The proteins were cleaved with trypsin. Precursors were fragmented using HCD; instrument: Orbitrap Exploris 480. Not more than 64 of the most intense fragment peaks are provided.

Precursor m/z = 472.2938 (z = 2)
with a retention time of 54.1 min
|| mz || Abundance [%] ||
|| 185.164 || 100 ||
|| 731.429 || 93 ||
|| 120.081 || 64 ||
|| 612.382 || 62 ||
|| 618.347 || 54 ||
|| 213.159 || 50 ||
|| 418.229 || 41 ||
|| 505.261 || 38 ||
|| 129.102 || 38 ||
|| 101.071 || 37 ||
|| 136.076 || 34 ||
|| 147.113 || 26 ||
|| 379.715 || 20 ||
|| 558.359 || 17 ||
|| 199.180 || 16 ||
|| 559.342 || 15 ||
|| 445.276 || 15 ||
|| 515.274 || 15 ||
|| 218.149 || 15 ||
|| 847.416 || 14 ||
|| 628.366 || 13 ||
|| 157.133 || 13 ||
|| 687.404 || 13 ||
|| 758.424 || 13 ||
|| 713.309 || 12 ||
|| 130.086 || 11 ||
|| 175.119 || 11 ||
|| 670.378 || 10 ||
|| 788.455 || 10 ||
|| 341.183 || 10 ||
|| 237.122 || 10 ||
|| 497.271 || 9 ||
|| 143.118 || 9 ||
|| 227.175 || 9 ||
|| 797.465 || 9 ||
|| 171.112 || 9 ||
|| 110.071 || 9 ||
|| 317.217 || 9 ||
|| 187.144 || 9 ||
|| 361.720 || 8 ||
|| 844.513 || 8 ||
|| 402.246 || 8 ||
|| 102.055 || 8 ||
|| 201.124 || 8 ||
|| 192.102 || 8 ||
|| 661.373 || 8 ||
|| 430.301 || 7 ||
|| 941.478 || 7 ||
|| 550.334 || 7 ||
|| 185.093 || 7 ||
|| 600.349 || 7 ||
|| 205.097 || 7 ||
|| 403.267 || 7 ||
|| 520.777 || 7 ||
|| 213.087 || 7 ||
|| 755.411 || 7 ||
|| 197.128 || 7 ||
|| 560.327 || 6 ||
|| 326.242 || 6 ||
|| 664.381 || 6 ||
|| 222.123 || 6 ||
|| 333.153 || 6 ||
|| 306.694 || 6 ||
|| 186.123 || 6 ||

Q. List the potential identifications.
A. VIILSPSSK
Estimated confidence: fairly high

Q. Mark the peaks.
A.
129.102	y1-H2O
130.086	y1-NH3
147.113	y1
185.164	a2
213.159	b2
326.242	b3
418.229	y4
505.261	y5
618.347	y6
731.429	y7
844.513	y8
Further peaks fit a co-eluting peptide: KAVESLTQELVAK, charge 3, m/z 472.61; its peaks: y2 218.149, y3 317.217, y4 430.301, y5 559.342, b6 628.366, y6 687.404, y7 788.455